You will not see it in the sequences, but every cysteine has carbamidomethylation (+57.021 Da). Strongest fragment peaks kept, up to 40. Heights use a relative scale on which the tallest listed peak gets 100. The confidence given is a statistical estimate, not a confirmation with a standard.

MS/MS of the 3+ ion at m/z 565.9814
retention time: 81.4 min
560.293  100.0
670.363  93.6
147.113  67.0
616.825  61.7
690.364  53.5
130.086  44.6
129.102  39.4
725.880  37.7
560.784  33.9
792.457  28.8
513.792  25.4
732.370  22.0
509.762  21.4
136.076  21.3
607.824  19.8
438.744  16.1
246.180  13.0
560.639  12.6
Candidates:
1. RQAVTNPHNTLFAVK [confident, 99%]
Modifications: none
Formula: C75H122N24O21
Calculated monoisotopic mass: 1694.9216 Da
Protein: Chaperone protein DnaK (dnaK, Q88DU2)
Protein positions: 56-70
Species: Pseudomonas putida
Precursor neutral mass: 1694.922 Da
Assigned peaks: y(1)-H2O (129.102); y(1)-NH3 (130.086); y(1) (147.113); y(2) (246.180); b(9)^2 (509.762); y(9)^2 (513.792); b(10)^2 (560.293); b(11)-H2O^2 (607.824); b(11)^2 (616.825); b(6) (670.363); b(12)^2 (690.364); b(13)^2 (725.880); y(7) (792.457)

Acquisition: Sample origin: Pseudomonas putida KT2440. Sample details: strain: PaW85 (KT2440 isogenic); material: whole cells; genotype: truA deletion; medium: M9 glucose + casamino acids; time: mid-log phase. Enzyme: trypsin. Acquisition instrument: LTQ Orbitrap XL.